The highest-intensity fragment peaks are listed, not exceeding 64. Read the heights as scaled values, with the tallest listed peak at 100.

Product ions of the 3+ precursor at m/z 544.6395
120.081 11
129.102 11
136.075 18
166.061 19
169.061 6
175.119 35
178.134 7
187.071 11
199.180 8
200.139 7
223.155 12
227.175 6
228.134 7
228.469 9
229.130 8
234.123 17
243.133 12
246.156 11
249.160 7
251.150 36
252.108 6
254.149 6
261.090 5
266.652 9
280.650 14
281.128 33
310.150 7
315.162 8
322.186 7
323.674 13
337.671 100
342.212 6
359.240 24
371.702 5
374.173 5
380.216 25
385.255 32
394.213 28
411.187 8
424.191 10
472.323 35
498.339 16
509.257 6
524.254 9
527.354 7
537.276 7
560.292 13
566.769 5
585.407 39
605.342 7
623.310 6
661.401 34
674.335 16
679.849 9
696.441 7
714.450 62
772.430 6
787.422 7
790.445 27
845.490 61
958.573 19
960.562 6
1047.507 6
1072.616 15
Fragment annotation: 175.119: y1, 246.156: y2, 359.240: y3, 472.323: y4, 585.407: y5, 714.450: y6, 845.490: y7, 958.573: y8, 1072.616: y9, 605.342: y10(2+), 251.150: b2, 322.186: b3, 560.292: b5, 280.650: b5(2+), 674.335: b6, 337.671: b6(2+), 787.422: b7, 394.213: b7(2+), 1047.507: b9, 524.254: b9(2+), 229.130: y2-17, 342.212: y3-17, 696.441: y6-18, 223.155: a2, 199.180: int LL-28, 200.139: int NL-28, 227.175: int LL, 228.134: int NL, 243.133: int EL, 252.108: int HN, 261.090: int ME, 310.150: int HAT, 374.173: int LME, 424.191: int ATHN
Likeliest peptide: LHATHNLMELLIAR, 99%
Modifications: none; Molecular formula: C72H122N22O19S; Intensity explained: 63%; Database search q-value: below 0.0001; From protein: E3 ubiquitin-protein ligase SHPRH (SHPRH, Q149N8); Location: 1069-1082; Organism: Homo sapiens; Observed mass: 1630.897 Da; Stretches of unproven order: L1-H2

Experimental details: Organism of origin: Homo sapiens. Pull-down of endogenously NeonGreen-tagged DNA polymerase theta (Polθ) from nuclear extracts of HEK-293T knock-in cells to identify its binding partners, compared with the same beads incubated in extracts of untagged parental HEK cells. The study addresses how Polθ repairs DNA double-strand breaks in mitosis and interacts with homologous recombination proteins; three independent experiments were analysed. Protease for the digest: trypsin. Peptides were fragmented with HCD and the spectra were recorded on Orbitrap Exploris 480.